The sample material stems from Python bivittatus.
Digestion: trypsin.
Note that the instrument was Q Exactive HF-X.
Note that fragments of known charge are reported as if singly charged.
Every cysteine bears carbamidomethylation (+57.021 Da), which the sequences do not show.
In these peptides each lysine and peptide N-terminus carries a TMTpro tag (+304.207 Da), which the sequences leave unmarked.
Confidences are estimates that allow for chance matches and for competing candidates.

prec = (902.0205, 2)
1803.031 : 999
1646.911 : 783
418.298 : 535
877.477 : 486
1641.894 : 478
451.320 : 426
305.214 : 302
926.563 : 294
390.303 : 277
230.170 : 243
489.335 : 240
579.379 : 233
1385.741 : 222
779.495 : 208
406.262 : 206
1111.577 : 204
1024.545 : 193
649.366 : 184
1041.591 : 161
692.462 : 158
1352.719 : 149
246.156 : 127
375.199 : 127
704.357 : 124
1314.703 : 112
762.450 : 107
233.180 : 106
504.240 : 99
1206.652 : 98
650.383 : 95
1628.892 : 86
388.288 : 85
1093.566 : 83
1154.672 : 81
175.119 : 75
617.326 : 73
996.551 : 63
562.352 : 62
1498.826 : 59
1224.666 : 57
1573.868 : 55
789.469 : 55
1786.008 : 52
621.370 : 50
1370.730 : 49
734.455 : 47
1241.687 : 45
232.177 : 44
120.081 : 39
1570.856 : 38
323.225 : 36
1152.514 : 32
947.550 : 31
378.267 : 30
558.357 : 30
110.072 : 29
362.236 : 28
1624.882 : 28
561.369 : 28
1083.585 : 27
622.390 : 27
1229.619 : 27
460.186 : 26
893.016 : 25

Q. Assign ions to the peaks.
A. immonium F 120.081, tag ion 305.214, a1 390.303, b1 418.298, y1 451.320, ACLD internal 460.186, b2 489.335, y2-H2O 561.369, y2-NH3 562.352, y2 579.379, a3 621.370, b3 649.366, y3 692.462, a4 734.455, b4 762.450, y4 779.495, b5 877.477, parent-H2O(2+) 893.016, y5 926.563, a6 996.551, b6 1024.545, y6 1041.591, a7 1083.585, b7-H2O 1093.566, b7 1111.577, y7 1154.672, b8-H2O 1206.652, b8 1224.666, y8 1314.703, b9 1352.719, y9 1385.741, parent 1803.031

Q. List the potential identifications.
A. {"IACLDFSLQK": 0.99}

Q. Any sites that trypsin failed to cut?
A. Missed sites: 0.

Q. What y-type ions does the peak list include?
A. y1, y2, y3, y4, y5, y6, y7, y8 and y9.